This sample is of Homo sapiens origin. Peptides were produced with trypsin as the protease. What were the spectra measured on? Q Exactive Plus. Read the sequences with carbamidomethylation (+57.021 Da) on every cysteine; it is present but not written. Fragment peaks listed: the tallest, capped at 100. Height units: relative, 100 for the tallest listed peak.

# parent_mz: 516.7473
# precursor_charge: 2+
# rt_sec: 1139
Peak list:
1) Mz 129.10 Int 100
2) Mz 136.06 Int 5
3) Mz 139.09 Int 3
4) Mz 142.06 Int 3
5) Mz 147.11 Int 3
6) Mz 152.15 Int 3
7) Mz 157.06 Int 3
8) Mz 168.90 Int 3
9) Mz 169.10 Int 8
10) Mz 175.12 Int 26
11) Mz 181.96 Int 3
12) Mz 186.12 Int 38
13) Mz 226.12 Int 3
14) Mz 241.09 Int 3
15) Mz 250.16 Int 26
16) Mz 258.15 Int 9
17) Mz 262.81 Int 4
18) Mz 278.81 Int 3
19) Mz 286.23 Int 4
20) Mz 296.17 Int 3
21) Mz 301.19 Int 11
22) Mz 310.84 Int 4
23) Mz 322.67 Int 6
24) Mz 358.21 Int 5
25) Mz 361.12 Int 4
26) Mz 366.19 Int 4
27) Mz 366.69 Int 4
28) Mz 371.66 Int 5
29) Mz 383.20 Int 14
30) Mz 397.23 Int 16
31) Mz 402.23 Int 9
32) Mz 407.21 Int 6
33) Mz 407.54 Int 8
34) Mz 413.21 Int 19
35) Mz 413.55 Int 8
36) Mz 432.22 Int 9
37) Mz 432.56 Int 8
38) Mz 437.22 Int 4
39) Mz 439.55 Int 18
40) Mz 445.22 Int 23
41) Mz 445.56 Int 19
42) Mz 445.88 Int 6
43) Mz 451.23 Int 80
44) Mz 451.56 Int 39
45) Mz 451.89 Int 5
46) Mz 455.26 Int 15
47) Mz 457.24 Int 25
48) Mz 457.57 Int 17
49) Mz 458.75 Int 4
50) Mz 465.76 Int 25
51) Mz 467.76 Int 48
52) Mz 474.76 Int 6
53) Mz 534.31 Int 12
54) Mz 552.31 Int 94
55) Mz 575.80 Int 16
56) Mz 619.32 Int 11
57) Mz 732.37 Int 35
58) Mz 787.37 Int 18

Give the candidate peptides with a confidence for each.
GKQS[+79.9663]PPGPGK
Match probability: 0.99
Not ruled out: none

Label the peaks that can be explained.
129.10 is y1-H2O | 147.11 is y1 | 169.10 is b2-NH3 | 186.12 is b2 | 296.17 is b3-H2O | 301.19 is y3 | 358.21 is y4 | 366.19 is b8-H3PO4++ | 383.20 is b4-H3PO4 | 455.26 is y5 | 467.76 is prec-H3PO4++ | 552.31 is y6